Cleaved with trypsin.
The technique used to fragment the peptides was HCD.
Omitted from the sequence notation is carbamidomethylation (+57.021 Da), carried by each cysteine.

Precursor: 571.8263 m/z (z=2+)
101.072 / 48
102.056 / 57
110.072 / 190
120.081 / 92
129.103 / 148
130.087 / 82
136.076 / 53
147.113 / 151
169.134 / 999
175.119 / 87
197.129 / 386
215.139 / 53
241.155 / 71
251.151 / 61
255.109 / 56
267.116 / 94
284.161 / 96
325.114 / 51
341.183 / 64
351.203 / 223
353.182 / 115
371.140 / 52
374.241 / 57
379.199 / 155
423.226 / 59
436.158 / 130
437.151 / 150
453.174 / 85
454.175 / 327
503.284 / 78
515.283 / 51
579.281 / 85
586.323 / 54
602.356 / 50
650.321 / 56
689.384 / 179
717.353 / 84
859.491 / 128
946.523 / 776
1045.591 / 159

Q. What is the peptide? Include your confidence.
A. PVSGLSVEQVK (near certain, 99%)

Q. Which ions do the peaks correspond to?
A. 169.134 -> a2, 946.523 -> y9, 197.129 -> b2, 689.384 -> y6, 1045.591 -> y10, 147.113 -> y1, 129.103 -> y1-H2O, 859.491 -> y8, 284.161 -> b3, 130.087 -> y1-NH3, 503.284 -> y4, 341.183 -> b4, 374.241 -> y3, 102.056 -> imm E, 602.356 -> y5, 101.072 -> imm Q

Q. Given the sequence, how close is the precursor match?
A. The mass error is +3.3 ppm, as the calculated m/z is 571.8244.

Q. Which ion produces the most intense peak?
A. The peak at m/z 169.134 belongs to a2, i.e. the first 2 residues (PV), charge 1+, minus CO.

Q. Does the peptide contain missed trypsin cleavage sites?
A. Missed cleavages: none.

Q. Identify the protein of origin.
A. Cardiomyopathy-associated protein 5 (CMYA5, Q8N3K9), residues 2051 to 2061.